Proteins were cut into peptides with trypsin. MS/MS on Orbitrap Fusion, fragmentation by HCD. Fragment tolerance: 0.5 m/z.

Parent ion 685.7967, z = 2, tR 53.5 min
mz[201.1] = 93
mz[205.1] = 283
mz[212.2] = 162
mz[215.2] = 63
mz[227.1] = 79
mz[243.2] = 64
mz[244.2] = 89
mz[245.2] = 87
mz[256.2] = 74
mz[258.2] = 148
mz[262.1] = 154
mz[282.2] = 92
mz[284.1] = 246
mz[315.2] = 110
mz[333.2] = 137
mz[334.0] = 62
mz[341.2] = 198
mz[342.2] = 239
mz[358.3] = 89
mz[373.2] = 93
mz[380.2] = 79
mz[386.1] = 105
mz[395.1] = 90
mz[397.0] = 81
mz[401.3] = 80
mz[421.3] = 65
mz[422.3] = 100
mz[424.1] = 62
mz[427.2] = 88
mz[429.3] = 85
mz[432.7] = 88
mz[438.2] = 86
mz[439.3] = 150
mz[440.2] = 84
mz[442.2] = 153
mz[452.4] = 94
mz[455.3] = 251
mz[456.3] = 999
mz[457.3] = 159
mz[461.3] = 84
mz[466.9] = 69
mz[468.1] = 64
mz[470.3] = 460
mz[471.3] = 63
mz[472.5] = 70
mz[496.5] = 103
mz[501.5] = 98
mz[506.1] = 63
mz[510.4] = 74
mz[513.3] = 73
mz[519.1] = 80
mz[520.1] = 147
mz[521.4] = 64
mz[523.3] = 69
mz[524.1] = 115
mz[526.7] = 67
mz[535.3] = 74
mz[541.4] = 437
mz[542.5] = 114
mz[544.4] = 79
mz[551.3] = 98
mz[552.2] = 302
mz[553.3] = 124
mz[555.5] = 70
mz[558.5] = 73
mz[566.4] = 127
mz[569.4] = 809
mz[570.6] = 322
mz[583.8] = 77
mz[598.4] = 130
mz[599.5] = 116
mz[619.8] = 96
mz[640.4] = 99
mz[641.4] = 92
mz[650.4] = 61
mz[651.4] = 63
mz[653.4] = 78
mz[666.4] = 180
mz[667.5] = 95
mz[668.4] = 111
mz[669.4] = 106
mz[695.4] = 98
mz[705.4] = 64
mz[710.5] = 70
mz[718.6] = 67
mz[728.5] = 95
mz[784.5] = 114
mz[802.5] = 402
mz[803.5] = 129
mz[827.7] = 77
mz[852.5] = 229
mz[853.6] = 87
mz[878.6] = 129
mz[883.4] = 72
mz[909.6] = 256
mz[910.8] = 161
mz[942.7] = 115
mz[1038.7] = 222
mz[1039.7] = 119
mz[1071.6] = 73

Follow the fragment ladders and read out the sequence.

Precursor neutral mass is 1369.579 Da (m/z 685.7967, charge state 2+).

y-ion ladder, read starting at the C-terminus, from H2O plus a proton (19.018):
y(n) 205.1: +186.1 = a gap (could be W, or A + D, or E + G, or S + V, in either order)
y(n) 262.1: +57.0 = G
y(n) 333.2: +71.1 = A
y(n) 705.4: +372.2 = a mass that would fit W + W
y(n) 802.5: +97.1 = P
Subtracting the last y ion from MH+: 568.1 = a gap (residues unknown)

b series read N-terminus first; origin at a proton (1.007):
b2 212.2: +211.2 = a gap (could be N + P, in either order)
b3 341.2: +129.0 = E
b4 456.3: +115.1 = D
b5 569.4: +113.1 = L/I
b6 666.4: +97.0 = P
b7 852.5: +186.1 = W
b8 909.6: +57.1 = G
b9 1038.7: +129.1 = E

These singly charged ions give only part of the sequence: {211.2}EDLPWGEAG{186.1}. Read L as L or I.

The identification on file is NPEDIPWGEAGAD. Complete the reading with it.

NP accounts for the 211.2 gap (calc. 211.096).
AD accounts for the 186.1 gap (calc. 186.064).
Its calculated mass is 1369.579 Da, and the precursor gives 1369.579.

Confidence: 99%
Marked peaks: 205.1: y2 | 212.2: b2 | 244.2: y3-H2O | 262.1: y3 | 333.2: y4 | 341.2: b3 | 438.2: b4-H2O | 439.3: b4-NH3 | 456.3: b4 | 457.3: b4 iso1 | 541.4: a5 | 551.3: b5-H2O | 569.4: b5 | 570.6: b5 iso1 | 666.4: b6 | 667.5: b6 iso1 | 705.4: y7 | 784.5: y8-H2O | 802.5: y8 | 803.5: y8 iso1 | 852.5: b7 | 853.6: b7 iso1 | 909.6: b8 | 1038.7: b9 | 1039.7: b9 iso1